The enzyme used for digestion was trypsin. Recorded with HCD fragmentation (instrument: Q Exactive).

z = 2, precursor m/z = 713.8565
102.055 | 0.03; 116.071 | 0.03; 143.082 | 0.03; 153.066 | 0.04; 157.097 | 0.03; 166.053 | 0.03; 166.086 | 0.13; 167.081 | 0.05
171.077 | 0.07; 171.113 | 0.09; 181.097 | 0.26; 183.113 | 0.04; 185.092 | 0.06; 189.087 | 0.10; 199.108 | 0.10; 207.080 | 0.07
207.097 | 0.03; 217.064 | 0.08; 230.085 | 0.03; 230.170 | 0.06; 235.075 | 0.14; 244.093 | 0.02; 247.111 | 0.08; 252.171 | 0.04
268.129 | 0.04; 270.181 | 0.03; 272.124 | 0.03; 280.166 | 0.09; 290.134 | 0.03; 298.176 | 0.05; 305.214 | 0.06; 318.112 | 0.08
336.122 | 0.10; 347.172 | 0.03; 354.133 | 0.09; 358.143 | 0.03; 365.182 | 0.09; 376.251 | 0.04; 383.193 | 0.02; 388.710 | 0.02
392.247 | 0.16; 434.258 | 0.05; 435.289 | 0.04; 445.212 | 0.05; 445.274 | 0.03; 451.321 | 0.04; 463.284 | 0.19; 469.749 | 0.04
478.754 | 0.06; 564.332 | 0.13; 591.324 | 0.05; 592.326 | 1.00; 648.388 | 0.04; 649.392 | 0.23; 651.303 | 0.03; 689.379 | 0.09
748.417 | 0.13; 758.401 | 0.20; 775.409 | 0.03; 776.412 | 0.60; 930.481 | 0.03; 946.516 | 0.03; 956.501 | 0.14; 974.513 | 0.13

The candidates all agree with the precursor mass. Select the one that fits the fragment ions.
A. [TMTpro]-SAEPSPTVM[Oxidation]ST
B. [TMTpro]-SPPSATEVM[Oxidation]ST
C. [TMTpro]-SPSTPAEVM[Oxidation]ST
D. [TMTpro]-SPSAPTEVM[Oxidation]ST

Candidate A. Matching the b and y ions to the spectrum gives 9 for A, 4 for B, 4 for C and 4 for D.

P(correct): 99%
What each peak is:
102.055: y1-H2O
157.097: int PS-CO
167.081: int PS-H2O
171.113: int PT-CO
181.097: int PT-H2O
185.092: int PS
189.087: y2-H2O
199.108: int PT
207.080: int M[Oxidation]S-CO
207.097: y2
217.064: int M[Oxidation]S-H2O
235.075: int M[Oxidation]S
247.111: int VM[Oxidation]
280.166: int PTV-H2O
290.134: y3-CH4SO
298.176: int PTV
305.214: whole tag
336.122: y3-H2O
354.133: y3
383.193: int PSPT
392.247: b1
435.289: a2
445.212: int PTVM[Oxidation]
445.274: b2-H2O
463.284: b2
564.332: a3
592.326: b3
651.303: y6
689.379: b4
748.417: a5
758.401: b5-H2O
776.412: b5
946.516: a7
956.501: b7-H2O
974.513: b7